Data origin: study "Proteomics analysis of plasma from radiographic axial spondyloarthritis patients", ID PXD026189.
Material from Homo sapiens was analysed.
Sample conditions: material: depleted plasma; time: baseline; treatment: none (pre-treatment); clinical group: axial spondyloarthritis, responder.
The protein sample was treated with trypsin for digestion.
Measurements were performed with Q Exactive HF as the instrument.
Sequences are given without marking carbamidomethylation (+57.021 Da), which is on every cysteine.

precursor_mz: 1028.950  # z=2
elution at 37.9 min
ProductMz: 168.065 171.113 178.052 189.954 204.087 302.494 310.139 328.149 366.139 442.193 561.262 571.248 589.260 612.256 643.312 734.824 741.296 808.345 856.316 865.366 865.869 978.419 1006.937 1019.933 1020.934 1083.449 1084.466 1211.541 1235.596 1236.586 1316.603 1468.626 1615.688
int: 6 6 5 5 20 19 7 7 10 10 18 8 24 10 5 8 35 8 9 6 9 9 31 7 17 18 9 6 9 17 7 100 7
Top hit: TPENFPCKNLDENYCR
Probability correct: 99%
PTMs: only the fixed ones
Molecular formula: C86H129N25O30S2
Monoisotopic mass: 2055.8779 Da
Matched intensity: 67%
Backbone bonds with an ion: 9 of 15
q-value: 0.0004
Organism: Homo sapiens
Observed mass: 2055.885 Da
Order not fixed by the main ion series: P2-E3, P6-C7, N9-L10, N13-R16
Fragment assignments:
1468.626: y11
741.296: y5
589.260: b5
561.262: a5
1083.449: y8
612.256: y4
442.193: b4
978.419: y15(2+)
856.316: y6
865.869: y13(2+) 13C
808.345: y12(2+)
734.824: y11(2+)
571.248: b5-H2O
1019.933: parent-H2O(2+)
1316.603: b11
310.139: b3-H2O
1615.688: y12
328.149: b3
865.366: y13(2+)
1211.541: y9
171.113: a2